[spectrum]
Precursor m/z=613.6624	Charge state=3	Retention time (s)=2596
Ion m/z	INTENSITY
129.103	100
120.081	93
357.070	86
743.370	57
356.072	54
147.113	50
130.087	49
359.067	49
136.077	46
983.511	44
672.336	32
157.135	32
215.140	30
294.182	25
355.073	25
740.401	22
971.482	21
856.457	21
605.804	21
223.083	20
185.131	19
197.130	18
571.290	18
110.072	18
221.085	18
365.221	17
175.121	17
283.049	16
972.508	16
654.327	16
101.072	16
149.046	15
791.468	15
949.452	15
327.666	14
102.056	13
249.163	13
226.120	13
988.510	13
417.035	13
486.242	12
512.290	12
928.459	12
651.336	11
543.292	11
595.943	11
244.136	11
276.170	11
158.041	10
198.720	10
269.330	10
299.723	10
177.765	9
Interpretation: SRTPETAIDKEVFAFK
Probability correct: 0.99
Elemental formula: C83H131N21O26 | Calculated mass: 1837.9574 Da | Precursor mass error: +4.3 ppm | Matched intensity: 53% | Source protein: ABC1 family protein YPL109C, mitochondrial (YPL109C, Q02981) | Taxon: Saccharomyces cerevisiae
Marked peaks: {"102.056": "imm E", "120.081": "imm F", "129.103": "y1-H2O", "130.087": "y1-NH3", "147.113": "y1", "157.135": "int(AI-CO)", "185.131": "int(AI)", "276.170": "y2-H2O", "294.182": "y2", "327.666": "b6-H2O++", "365.221": "y3", "486.242": "b9++", "512.290": "y4", "543.292": "a5", "571.290": "b5", "605.804": "b11-H2O++", "654.327": "b6-H2O", "672.336": "b6", "740.401": "y6", "743.370": "b7", "856.457": "b8", "971.482": "b9", "983.511": "y8"}

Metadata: Organism of origin: Saccharomyces cerevisiae. Sample details: material: mitochondria; genotype: fmp40 deletion; method: Orbitrap Exploris 480, DDA positive mode. The proteins were cleaved with trypsin. The fragments were produced by HCD.